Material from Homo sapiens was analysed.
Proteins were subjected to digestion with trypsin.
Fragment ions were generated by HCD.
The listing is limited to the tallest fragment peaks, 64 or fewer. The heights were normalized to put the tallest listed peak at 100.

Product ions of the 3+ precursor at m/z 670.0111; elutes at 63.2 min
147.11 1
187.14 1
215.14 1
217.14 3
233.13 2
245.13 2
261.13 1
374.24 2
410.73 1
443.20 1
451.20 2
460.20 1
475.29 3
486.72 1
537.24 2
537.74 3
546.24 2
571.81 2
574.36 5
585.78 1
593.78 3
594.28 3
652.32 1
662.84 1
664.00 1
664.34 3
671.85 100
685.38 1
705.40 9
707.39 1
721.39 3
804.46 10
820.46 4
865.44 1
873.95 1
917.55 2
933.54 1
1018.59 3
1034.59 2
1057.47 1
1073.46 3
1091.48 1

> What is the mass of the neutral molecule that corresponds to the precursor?
That works out to 2007.011 Da: (m/z − 1.00728) × 3.

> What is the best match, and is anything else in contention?
M[+15.9949]IWEQNTATIVMVTNLK, confident

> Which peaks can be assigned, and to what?
147.11 -> y1, 233.13 -> a2, 261.13 -> b2, 374.24 -> y3, 475.29 -> y4, 574.36 -> y5, 664.00 -> parent-18^3, 664.34 -> parent-17^3, 705.40 -> y6, 804.46 -> y7, 865.44 -> y15-18^2, 917.55 -> y8, 1018.59 -> y9, 1073.46 -> b9-18, 1091.48 -> b9

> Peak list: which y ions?
y1, y3, y4, y5, y6, y7, y8 and y9.

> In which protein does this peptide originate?
Receptor-type tyrosine-protein phosphatase alpha (PTPRA, P18433), residues 327 to 343.